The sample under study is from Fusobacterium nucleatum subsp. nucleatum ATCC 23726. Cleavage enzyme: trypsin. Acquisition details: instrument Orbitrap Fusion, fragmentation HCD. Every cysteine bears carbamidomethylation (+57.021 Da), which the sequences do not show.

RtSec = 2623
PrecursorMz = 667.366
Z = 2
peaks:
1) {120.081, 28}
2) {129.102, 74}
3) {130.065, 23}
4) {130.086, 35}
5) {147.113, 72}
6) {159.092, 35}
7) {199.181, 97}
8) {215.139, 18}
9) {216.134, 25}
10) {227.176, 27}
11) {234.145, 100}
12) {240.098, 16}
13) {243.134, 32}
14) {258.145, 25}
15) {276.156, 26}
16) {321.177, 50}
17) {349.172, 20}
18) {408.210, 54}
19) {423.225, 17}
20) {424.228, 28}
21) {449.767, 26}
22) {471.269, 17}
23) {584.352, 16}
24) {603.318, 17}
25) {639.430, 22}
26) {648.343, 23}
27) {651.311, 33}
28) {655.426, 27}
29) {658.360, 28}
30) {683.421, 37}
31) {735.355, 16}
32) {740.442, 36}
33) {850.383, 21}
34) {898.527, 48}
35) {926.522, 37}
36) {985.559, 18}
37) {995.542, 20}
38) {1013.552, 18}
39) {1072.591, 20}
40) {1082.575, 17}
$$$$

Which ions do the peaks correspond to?
y1 +K	147.113
y2 +S	234.145
y3 +S	321.177
y4 +S	408.210
y6 +GW	651.311
y11++	603.318
b4	471.269
b5 +L	584.352
b6 +V	683.421
b7 +G	740.442
b8 +W	926.522
b9 +S	1013.552
y1-H2O	129.102
y1-NH3	130.086
y2-H2O	216.134
b9-H2O	995.542
b10-H2O	1082.575
a6	655.426
a8	898.527
a9	985.559
p-H2O++	658.360
internal EL-CO	215.139
internal EL	243.134
immonium W	159.092

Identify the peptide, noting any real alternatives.
KRGELVGWSSSK
Confidence: very strong, 99%
Competing matches: none close

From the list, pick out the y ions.
y1, y2, y3, y4, y6 and y11.

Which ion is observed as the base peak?
The peak at m/z 234.145 is y2: the last 2 residues (SK), charge 1+.